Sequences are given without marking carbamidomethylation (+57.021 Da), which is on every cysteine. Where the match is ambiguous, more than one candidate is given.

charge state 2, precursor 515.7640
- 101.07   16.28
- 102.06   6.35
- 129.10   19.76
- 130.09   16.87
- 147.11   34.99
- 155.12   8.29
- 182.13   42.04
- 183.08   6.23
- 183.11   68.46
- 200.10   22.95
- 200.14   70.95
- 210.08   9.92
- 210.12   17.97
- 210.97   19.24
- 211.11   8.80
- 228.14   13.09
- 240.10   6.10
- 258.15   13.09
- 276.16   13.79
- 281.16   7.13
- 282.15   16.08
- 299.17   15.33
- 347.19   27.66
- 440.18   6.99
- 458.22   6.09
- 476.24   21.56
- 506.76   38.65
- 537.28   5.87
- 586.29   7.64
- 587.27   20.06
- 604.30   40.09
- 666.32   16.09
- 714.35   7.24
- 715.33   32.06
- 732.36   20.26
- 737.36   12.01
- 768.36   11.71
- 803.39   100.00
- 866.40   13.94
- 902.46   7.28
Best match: QVAQQEAEK
Confidence in the match: almost certain, 99%
PTMs: none; Chemical formula: C42H71N13O17; Calculated mass: 1029.5091 Da; Mass error: +4.2 ppm; Matched intensity: 79%; Bonds covered: 8 of 8; Source protein: Prohibitin 1 (Phb1, P24156); Residues whose order the peaks leave open: none
Matched peaks:
147.11,y(1)
276.16,y(2)
347.19,y(3)
476.24,y(4)
604.30,y(5)
732.36,y(6)
803.39,y(7)
902.46,y(8)
228.14,b(2)
299.17,b(3)
129.10,y(1)-H2O
130.09,y(1)-NH3
258.15,y(2)-H2O
458.22,y(4)-H2O
586.29,y(5)-H2O
587.27,y(5)-NH3
714.35,y(6)-H2O
715.33,y(6)-NH3
210.12,b(2)-H2O
211.11,b(2)-NH3
281.16,b(3)-H2O
282.15,b(3)-NH3
537.28,b(5)-H2O
666.32,b(6)-H2O
737.36,b(7)-H2O
866.40,b(8)-H2O
101.07,a(1)
200.14,a(2)
506.76,precursor-H2O²⁺
200.10,internal AQ
102.06,immonium E

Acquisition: The sample under study is from Drosophila melanogaster. Cleaved with trypsin. Peptide fragmentation: HCD.